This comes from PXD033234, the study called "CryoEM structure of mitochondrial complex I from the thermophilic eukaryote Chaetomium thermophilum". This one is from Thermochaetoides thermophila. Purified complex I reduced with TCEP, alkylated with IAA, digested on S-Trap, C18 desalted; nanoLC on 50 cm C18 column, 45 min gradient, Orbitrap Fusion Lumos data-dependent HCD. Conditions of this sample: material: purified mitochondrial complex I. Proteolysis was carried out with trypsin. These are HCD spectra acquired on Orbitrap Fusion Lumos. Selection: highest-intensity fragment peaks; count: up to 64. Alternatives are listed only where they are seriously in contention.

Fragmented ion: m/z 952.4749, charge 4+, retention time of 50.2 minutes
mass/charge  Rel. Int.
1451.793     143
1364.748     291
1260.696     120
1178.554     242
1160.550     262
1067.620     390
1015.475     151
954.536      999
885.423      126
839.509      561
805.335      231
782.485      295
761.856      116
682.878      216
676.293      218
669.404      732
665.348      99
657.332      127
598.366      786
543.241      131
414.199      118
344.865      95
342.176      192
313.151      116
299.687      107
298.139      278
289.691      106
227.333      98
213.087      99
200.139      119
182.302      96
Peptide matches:
1) NLNYPSTSSTIPSQTFDEPLYSPAELN[Deamidated]GLAPVNLR [highly likely]
Elemental formula: C169H260N42O58 | Calculated mass: 3805.8687 Da | Share of listed intensity explained: 76% | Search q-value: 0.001 | Measured neutral mass: 3805.870 Da
Annotated peaks: 598.366 is y5, 299.687 is y5²⁺, 669.404 is y6, 782.485 is y7, 839.509 is y8, 954.536 is y9, 1067.620 is y10, 1364.748 is y13, 682.878 is y13²⁺, 1451.793 is y14, 342.176 is b3, 1160.550 is b11-H2O, 200.139 is a2, 298.139 is int. PAE, 313.151 is int. PSQ, 414.199 is int. PSQT, 676.293 is int. PSQTFD